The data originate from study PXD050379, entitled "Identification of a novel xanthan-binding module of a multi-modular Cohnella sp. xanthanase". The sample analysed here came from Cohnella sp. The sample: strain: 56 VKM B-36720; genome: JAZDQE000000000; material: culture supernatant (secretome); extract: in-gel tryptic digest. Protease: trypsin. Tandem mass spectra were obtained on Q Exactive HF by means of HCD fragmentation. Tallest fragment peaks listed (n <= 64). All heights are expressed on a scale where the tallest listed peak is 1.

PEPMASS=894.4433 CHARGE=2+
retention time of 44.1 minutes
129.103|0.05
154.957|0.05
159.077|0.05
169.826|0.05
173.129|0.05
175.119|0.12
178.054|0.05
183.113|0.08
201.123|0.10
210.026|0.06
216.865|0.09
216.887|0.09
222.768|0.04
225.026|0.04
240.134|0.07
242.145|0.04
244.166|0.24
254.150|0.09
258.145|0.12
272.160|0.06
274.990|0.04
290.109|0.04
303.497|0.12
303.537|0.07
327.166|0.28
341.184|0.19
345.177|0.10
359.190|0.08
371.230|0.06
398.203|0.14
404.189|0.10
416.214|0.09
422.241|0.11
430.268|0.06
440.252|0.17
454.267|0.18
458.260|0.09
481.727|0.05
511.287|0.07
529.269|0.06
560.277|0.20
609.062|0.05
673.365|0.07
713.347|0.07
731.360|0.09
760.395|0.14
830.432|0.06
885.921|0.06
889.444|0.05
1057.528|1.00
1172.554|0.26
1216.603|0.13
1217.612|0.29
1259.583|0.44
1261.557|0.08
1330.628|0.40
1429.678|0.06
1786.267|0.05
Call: no confident match
Precursor neutral mass: 1786.872 Da